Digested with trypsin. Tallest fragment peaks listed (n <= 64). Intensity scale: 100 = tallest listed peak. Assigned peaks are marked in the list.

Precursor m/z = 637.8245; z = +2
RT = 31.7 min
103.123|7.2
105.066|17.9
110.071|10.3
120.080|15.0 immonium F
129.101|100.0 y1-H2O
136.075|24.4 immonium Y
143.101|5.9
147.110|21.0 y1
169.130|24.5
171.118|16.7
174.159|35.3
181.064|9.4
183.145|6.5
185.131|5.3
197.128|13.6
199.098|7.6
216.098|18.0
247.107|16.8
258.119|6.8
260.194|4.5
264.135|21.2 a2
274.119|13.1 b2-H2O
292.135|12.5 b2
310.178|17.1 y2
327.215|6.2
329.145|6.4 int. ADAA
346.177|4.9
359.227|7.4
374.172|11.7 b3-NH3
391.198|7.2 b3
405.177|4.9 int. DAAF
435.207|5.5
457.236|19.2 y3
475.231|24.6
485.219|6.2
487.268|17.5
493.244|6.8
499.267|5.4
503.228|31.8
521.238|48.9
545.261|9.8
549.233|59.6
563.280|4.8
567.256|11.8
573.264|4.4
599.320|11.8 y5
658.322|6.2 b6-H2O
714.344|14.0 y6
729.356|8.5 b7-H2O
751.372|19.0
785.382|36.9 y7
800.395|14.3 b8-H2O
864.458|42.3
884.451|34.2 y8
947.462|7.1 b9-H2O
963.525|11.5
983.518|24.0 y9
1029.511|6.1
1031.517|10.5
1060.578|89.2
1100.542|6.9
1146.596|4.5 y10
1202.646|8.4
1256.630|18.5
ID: QYVVADAAFYK
Chance of being right: 0.99
Close rivals: none
PTMs: none; Molecular formula: C61H87N13O17; Precursor error: +0.1 ppm; Backbone bonds with an ion: 9 of 10; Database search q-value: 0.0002; Neutral mass: 1273.634 Da